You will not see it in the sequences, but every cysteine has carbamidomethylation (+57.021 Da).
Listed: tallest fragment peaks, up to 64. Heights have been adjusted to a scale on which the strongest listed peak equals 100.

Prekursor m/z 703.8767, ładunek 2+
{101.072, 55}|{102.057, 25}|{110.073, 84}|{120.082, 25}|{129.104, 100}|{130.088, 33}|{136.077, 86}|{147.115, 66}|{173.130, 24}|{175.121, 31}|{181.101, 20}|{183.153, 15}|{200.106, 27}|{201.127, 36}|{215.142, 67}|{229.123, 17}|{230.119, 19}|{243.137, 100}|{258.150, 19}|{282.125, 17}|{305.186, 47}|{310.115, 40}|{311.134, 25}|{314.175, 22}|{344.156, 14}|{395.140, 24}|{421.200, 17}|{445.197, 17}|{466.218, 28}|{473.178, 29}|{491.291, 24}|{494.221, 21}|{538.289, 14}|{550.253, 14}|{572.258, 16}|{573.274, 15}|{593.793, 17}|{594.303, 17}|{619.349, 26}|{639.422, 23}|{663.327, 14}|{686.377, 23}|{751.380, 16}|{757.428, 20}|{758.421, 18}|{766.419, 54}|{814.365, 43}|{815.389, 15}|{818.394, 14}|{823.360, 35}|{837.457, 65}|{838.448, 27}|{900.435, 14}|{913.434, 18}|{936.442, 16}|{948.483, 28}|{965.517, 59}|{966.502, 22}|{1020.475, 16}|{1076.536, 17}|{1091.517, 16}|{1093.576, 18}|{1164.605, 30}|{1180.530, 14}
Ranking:
  LEAQQAFQSVGTK (0.99)
Formula: C61H99N17O21
Calculated monoisotopic mass: 1405.7201 Da
Mass error: +13.3 ppm
Intensity explained: 45%
Backbone bonds with an ion: 9 of 12
Peak identities: 101.07: imm Q | 102.06: imm E | 120.08: imm F | 129.10: y1-H2O | 130.09: y1-NH3 | 147.12: y1 | 215.14: a2 | 243.14: b2 | 258.15: internal VGT | 305.19: y3 | 314.18: b3 | 491.29: y5 | 538.29: y10-H2O++ | 619.35: y6 | 766.42: y7 | 837.46: y8 | 948.48: y9-NH3 | 965.52: y9 | 1093.58: y10 | 1164.61: y11

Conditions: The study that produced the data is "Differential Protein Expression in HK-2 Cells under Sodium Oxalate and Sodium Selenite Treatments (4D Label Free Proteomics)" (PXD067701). The origin of the sample is Homo sapiens. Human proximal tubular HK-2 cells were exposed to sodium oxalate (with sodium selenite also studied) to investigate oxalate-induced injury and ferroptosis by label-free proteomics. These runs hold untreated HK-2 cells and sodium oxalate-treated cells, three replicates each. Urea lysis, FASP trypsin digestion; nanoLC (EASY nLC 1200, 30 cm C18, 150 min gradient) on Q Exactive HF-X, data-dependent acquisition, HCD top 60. The sample: strain: HK-2; material: cells; treatment: sodium oxalate. The sample was digested using trypsin. Fragmentation type: HCD.